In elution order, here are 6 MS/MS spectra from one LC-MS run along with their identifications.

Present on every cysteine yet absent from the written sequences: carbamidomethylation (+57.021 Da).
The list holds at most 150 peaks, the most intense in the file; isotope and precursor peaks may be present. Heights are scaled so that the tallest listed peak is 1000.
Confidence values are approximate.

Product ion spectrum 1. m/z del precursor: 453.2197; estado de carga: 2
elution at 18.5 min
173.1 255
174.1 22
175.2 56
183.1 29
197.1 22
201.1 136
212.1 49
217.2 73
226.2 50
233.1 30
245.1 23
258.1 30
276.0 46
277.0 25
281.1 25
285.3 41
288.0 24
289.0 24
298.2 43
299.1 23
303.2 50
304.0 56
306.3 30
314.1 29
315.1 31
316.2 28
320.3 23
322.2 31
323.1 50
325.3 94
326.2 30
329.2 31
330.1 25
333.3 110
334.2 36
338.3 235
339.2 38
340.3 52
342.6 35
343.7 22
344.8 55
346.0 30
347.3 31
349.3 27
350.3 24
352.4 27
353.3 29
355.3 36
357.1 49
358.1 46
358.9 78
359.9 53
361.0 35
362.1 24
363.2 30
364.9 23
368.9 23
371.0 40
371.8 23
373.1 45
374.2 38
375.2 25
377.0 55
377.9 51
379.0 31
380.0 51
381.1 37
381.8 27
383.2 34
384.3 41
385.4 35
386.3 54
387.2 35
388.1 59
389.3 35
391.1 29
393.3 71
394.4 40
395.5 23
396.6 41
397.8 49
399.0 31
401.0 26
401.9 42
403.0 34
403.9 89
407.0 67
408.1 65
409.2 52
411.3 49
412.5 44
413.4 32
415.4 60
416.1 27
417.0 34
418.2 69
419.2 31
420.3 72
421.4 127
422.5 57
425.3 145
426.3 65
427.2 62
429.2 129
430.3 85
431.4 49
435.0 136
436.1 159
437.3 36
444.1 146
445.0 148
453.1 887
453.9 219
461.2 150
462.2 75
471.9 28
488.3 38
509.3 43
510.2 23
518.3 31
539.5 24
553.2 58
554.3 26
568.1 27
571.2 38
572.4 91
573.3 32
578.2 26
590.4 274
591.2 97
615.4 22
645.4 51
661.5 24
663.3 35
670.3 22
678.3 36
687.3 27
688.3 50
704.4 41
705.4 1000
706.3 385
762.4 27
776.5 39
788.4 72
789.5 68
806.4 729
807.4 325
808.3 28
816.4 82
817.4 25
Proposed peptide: VTDEQGTR
Estimated confidence: high
Next best: none close
Annotated peaks: 173.1 -> a2; 175.2 -> y1; 201.1 -> b2; 298.2 -> b3-H2O; 333.3 -> y3; 403.9 -> y7++; 444.1 -> parent-H2O++; 461.2 -> y4; 572.4 -> y5-H2O; 590.4 -> y5; 591.2 -> y5 13C; 705.4 -> y6; 706.3 -> y6 13C; 806.4 -> y7; 807.4 -> y7 13C

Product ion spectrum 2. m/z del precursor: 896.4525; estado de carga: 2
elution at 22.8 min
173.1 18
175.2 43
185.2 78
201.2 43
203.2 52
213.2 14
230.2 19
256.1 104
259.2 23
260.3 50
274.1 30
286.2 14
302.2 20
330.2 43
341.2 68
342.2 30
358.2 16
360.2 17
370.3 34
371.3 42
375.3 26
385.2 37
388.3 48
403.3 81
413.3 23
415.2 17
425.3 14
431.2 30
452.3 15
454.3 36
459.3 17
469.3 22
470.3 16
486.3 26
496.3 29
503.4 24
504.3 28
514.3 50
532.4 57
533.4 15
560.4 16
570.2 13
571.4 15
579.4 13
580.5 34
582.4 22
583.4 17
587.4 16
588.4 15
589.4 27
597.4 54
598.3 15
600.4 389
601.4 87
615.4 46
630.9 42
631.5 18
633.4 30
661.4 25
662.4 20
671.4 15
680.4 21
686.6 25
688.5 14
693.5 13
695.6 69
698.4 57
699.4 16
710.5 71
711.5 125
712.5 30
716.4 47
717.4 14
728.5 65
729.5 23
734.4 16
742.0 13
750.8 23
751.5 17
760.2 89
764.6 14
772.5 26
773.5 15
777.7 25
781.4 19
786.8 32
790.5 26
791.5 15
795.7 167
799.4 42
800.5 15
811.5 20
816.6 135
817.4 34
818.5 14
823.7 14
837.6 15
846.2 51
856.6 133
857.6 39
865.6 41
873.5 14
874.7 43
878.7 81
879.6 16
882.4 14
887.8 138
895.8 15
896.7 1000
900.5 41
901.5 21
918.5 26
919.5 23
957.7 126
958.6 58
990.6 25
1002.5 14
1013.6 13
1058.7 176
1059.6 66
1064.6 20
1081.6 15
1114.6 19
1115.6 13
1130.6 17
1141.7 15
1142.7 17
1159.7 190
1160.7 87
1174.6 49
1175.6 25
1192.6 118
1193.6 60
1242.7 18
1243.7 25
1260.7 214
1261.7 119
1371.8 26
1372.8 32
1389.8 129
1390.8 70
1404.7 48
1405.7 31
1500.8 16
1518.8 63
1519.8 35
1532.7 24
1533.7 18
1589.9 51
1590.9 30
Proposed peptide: TTAEETTTTKQPDQIK
Estimated confidence: high
Next best: none close
Annotated peaks: 175.2 -> a2; 185.2 -> b2-H2O; 203.2 -> b2; 256.1 -> b3-H2O; 260.3 -> y2; 274.1 -> b3; 370.3 -> y3-H2O; 371.3 -> y3-NH3; 375.3 -> a4; 385.2 -> b4-H2O; 388.3 -> y3; 403.3 -> b4; 486.3 -> y4-NH3; 503.4 -> y4; 504.3 -> a5; 514.3 -> b5-H2O; 532.4 -> b5; 533.4 -> b5 13C; 580.5 -> y10++; 582.4 -> y5-H2O; 600.4 -> y5; 601.4 -> y5 13C; 615.4 -> b6-H2O; 630.9 -> y11++; 633.4 -> b6; 695.6 -> y12++; 710.5 -> y6-H2O; 711.5 -> y6-NH3; 712.5 -> y6-NH3 13C; 716.4 -> b7-H2O; 717.4 -> b7-H2O 13C; 728.5 -> y6; 729.5 -> y6 13C; 734.4 -> b7; 760.2 -> y13++; 795.7 -> y14++; 846.2 -> y15++; 856.6 -> y7; 857.6 -> y7 13C; 887.8 -> parent-H2O++; 918.5 -> b9-H2O; 957.7 -> y8; 958.6 -> y8 13C; 1058.7 -> y9; 1059.6 -> y9 13C; 1064.6 -> b10; 1141.7 -> y10-H2O; 1142.7 -> y10-NH3; 1159.7 -> y10; 1160.7 -> y10 13C; 1174.6 -> b11-H2O; 1192.6 -> b11; 1193.6 -> b11 13C; 1242.7 -> y11-H2O; 1243.7 -> y11-NH3; 1260.7 -> y11; 1261.7 -> y11 13C; 1371.8 -> y12-H2O; 1372.8 -> y12-NH3; 1389.8 -> y12; 1390.8 -> y12 13C; 1404.7 -> b13; 1405.7 -> b13 13C; 1500.8 -> y13-H2O; 1518.8 -> y13; 1519.8 -> y13 13C; 1532.7 -> b14; 1533.7 -> b14 13C; 1589.9 -> y14; 1590.9 -> y14 13C

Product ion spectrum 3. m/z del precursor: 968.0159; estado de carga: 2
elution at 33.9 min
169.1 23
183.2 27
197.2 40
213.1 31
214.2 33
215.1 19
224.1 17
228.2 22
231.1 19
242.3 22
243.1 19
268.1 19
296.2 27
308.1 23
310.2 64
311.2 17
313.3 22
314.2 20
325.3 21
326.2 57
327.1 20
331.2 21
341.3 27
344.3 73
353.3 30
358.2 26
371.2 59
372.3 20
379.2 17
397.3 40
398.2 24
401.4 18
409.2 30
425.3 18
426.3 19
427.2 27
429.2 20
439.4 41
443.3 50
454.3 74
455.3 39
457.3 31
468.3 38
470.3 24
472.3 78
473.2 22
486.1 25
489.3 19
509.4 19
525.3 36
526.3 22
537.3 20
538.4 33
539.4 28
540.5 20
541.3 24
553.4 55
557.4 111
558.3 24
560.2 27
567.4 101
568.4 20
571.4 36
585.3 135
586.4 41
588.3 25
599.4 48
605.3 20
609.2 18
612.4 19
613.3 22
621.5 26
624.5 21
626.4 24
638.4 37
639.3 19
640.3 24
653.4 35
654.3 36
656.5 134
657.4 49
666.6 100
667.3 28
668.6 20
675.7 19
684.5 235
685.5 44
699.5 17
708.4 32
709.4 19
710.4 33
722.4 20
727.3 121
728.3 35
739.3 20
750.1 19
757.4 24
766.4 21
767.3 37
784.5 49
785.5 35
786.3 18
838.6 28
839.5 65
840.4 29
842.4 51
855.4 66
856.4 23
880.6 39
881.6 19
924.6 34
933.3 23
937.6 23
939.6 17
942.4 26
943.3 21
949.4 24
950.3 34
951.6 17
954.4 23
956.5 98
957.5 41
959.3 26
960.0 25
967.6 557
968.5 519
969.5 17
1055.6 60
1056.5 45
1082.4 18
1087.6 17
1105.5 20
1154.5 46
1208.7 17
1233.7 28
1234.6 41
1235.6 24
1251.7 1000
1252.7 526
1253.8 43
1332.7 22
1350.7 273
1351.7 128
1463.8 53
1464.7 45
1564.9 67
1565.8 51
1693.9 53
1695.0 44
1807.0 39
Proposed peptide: KLETIVPVVNDQMASYK
Estimated confidence: high
Next best: none close
Annotated peaks: 214.2 -> a2; 242.3 -> b2; 310.2 -> y2; 353.3 -> b3-H2O; 371.2 -> b3; 372.3 -> b3 13C; 397.3 -> y3; 454.3 -> b4-H2O; 468.3 -> y4; 472.3 -> b4; 473.2 -> b4 13C; 557.4 -> a5; 567.4 -> b5-H2O; 585.3 -> b5; 586.4 -> b5 13C; 599.4 -> y5; 656.5 -> a6; 666.6 -> b6-H2O; 684.5 -> b6; 685.5 -> b6 13C; 710.4 -> y6-NH3; 727.3 -> y6; 728.3 -> y6 13C; 842.4 -> y7; 880.6 -> b8; 881.6 -> b8 13C; 956.5 -> y8; 957.5 -> y8 13C; 1055.6 -> y9; 1056.5 -> y9 13C; 1154.5 -> y10; 1208.7 -> b11; 1233.7 -> y11-H2O; 1234.6 -> y11-NH3; 1235.6 -> y11-NH3 13C; 1251.7 -> y11; 1252.7 -> y11 13C; 1332.7 -> y12-H2O; 1350.7 -> y12; 1351.7 -> y12 13C; 1463.8 -> y13; 1464.7 -> y13 13C; 1564.9 -> y14; 1565.8 -> y14 13C; 1693.9 -> y15; 1695.0 -> y15 13C; 1807.0 -> y16

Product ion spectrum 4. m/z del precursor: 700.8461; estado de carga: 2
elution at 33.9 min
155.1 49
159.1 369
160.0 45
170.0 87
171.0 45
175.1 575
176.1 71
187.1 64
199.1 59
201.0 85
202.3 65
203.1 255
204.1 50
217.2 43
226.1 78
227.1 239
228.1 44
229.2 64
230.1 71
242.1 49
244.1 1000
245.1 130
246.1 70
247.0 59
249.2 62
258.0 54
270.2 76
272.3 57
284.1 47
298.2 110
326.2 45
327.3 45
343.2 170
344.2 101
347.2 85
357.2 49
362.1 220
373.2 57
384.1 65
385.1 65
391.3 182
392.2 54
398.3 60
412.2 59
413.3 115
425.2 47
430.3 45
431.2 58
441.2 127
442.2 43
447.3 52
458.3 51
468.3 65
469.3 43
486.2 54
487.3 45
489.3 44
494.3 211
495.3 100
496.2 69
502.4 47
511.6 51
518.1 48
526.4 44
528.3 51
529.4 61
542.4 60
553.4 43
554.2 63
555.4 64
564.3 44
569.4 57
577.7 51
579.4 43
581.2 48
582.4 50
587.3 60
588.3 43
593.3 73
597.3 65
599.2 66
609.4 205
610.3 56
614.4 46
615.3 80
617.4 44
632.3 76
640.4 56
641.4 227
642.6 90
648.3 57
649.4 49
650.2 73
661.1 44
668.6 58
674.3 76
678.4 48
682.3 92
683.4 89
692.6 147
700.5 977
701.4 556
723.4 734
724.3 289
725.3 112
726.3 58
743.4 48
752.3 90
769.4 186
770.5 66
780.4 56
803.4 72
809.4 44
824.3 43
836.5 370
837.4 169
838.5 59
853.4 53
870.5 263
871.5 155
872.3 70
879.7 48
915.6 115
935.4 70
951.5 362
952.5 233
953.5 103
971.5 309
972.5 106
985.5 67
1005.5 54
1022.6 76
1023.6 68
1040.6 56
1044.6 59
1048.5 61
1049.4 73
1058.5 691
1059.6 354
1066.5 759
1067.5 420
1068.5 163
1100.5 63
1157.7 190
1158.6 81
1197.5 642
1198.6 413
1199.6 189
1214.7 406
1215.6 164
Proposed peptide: WGVSTTQSYFPK
Estimated confidence: high
Next best: none close
Annotated peaks: 227.1 -> y2-NH3 or b2-NH3; 244.1 -> b2 or y2; 343.2 -> b3; 373.2 -> y3-H2O; 391.3 -> y3; 392.2 -> y3 13C; 412.2 -> b4-H2O; 554.2 -> y4; 614.4 -> b6-H2O; 632.3 -> b6; 641.4 -> y5; 743.4 -> b7-NH3; 769.4 -> y6; 770.5 -> y6 13C; 853.4 -> y7-NH3; 870.5 -> y7; 871.5 -> y7 13C; 971.5 -> y8; 972.5 -> y8 13C; 1040.6 -> y9-H2O; 1058.5 -> y9; 1059.6 -> y9 13C; 1157.7 -> y10; 1158.6 -> y10 13C; 1214.7 -> y11; 1215.6 -> y11 13C

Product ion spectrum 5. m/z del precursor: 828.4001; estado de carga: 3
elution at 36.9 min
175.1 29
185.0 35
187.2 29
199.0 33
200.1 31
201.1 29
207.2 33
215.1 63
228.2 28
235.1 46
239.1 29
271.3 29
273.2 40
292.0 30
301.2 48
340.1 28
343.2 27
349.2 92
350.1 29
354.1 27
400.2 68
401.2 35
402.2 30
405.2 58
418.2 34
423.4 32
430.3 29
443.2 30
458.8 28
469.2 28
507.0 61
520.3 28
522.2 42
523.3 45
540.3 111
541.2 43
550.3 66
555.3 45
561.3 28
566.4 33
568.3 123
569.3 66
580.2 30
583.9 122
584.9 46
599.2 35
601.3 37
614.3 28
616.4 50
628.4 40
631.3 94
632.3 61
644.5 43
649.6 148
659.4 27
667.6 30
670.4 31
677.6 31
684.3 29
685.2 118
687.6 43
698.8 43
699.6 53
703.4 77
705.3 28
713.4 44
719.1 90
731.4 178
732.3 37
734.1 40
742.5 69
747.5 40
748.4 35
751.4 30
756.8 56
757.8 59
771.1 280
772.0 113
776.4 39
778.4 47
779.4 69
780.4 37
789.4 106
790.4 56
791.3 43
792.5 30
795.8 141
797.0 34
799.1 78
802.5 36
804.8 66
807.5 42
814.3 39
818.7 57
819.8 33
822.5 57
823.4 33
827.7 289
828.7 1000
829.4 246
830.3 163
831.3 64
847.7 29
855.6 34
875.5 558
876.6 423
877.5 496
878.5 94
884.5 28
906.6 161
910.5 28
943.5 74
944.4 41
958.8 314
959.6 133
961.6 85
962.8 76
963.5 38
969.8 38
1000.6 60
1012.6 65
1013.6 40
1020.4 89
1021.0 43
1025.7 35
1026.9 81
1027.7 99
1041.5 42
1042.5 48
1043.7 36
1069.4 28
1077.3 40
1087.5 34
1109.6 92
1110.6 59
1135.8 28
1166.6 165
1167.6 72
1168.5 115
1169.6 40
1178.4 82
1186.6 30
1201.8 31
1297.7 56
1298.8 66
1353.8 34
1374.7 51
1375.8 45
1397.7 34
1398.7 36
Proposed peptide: VDDTHYVLGSVMGPHPFPEMVR
Estimated confidence: high
Next best: none close
Annotated peaks: 175.1 -> y1; 187.2 -> a2; 215.1 -> b2; 405.2 -> y3; 507.0 -> y8++; 540.3 -> a5; 550.3 -> b5-H2O; 555.3 -> y9++; 568.3 -> b5; 583.9 -> y10++; 614.3 -> y5-NH3; 631.3 -> y5; 649.6 -> y11++; 659.4 -> b12++; 703.4 -> a6; 731.4 -> b6; 732.3 -> b6 13C; 742.5 -> y13++; 771.1 -> y14++; 778.4 -> y6; 795.8 -> y21+++ or b15-H2O++; 804.8 -> b15++; 822.5 -> parent-H2O+++; 875.5 -> y7; 943.5 -> b8; 944.4 -> b8 13C; 958.8 -> y17++; 1000.6 -> b9; 1012.6 -> y8; 1013.6 -> y8 13C; 1026.9 -> y18++; 1087.5 -> b10; 1109.6 -> y9; 1110.6 -> y9 13C; 1166.6 -> y10; 1167.6 -> y10 13C; 1186.6 -> b11; 1297.7 -> y11; 1374.7 -> b13; 1375.8 -> b13 13C

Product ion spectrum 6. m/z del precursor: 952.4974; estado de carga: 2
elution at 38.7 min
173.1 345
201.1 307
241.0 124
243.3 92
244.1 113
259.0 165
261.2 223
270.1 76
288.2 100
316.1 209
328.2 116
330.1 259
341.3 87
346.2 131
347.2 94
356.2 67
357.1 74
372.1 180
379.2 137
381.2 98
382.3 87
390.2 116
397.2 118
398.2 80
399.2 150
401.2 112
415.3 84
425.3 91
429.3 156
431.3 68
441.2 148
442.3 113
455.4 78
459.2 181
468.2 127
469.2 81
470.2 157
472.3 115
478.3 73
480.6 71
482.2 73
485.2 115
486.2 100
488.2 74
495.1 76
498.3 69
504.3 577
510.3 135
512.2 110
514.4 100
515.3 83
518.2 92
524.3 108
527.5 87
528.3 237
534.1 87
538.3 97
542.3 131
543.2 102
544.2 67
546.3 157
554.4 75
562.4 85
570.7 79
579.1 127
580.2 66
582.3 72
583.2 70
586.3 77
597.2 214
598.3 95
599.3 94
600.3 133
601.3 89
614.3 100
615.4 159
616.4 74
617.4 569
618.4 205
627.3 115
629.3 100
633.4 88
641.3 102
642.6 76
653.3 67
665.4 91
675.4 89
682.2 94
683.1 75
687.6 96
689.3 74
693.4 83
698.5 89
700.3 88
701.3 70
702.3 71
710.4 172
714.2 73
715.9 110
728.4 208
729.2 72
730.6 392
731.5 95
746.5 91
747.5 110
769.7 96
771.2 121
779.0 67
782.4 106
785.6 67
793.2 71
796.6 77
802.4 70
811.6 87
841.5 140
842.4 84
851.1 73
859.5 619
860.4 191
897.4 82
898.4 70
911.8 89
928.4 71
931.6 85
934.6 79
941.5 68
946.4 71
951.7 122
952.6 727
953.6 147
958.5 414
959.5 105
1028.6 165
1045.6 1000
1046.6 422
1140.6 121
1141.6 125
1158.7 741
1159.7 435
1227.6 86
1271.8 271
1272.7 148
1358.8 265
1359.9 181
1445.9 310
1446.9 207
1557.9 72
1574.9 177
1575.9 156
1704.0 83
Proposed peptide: SLEESSLLSVEILNENK
Estimated confidence: high
Next best: none close
Annotated peaks: 173.1 -> a2; 201.1 -> b2; 244.1 -> y2-NH3; 261.2 -> y2; 330.1 -> b3; 390.2 -> y3; 431.3 -> a4; 441.2 -> b4-H2O; 459.2 -> b4; 504.3 -> y4; 518.2 -> a5; 528.3 -> b5-H2O; 546.3 -> b5; 615.4 -> b6-H2O; 616.4 -> b6-H2O 13C; 617.4 -> y5; 618.4 -> y5 13C; 633.4 -> b6; 728.4 -> b7-H2O; 729.2 -> b7-H2O 13C; 730.6 -> y6; 731.5 -> y6 13C; 746.5 -> b7; 779.0 -> y14-H2O++; 841.5 -> b8-H2O or y7-H2O; 859.5 -> y7 or b8; 928.4 -> b9-H2O; 941.5 -> y8-NH3; 946.4 -> b9; 958.5 -> y8; 959.5 -> y8 13C; 1045.6 -> y9; 1046.6 -> y9 13C; 1158.7 -> y10; 1159.7 -> y10 13C; 1271.8 -> y11; 1272.7 -> y11 13C; 1358.8 -> y12; 1359.9 -> y12 13C; 1445.9 -> y13; 1446.9 -> y13 13C; 1557.9 -> y14-NH3; 1574.9 -> y14; 1575.9 -> y14 13C; 1704.0 -> y15

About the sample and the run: Conditions of this sample: organism: enrichment culture (Acetobacterium wieringae and Comamonas sp.); material: cells; medium: H2/bicarbonate minimal medium; treatment: isoprene; time: 10 days. Protease: trypsin. Instrument = Orbitrap Fusion Lumos; fragmentation = HCD. Fragment tolerance: 0.5 m/z.